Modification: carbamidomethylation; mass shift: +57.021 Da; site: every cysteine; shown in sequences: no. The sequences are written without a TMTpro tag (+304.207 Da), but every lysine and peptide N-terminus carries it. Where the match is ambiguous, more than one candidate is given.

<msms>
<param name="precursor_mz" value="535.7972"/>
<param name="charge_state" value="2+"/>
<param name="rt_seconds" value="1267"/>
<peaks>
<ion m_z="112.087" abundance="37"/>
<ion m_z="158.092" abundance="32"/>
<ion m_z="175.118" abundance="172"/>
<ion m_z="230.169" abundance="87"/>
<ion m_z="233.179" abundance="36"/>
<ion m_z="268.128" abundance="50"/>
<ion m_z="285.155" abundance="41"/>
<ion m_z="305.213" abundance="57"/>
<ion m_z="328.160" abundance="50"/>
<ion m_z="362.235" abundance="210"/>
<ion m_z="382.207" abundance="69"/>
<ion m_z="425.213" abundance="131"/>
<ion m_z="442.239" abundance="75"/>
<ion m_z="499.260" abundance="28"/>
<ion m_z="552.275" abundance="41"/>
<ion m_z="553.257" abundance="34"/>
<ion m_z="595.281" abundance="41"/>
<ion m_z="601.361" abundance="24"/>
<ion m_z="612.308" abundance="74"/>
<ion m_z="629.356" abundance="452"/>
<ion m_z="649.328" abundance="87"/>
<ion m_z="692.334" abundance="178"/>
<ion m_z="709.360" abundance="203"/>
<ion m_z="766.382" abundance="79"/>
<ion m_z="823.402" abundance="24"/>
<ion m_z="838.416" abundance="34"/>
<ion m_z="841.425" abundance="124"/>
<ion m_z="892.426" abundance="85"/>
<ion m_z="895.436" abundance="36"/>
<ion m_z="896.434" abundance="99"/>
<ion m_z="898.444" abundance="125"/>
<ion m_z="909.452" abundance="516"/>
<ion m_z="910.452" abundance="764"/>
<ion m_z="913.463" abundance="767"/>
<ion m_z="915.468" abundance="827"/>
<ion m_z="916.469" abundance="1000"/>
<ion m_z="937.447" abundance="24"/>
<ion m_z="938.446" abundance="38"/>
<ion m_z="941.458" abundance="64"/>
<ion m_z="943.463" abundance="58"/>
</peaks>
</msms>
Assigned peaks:
112.087 → Imm-R-NH3
158.092 → y1-NH3
175.118 → y1
268.128 → internal PP[Oxidation]G
305.213 → whole tag
328.160 → y3-NH3
362.235 → b1
425.213 → y4-NH3
442.239 → y4
499.260 → y5
595.281 → y6-NH3
601.361 → a4
612.308 → y6
629.356 → b4
692.334 → y7-NH3
709.360 → y7
Candidate peptides:
* GPP[Oxidation]GPP[Oxidation]GR 0.75
* another sequence or form 0.25
Observed mass: 1069.580 Da

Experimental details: The material is from Homo sapiens. For digestion, trypsin was used. MS/MS on Orbitrap Exploris 480, fragmentation by HCD.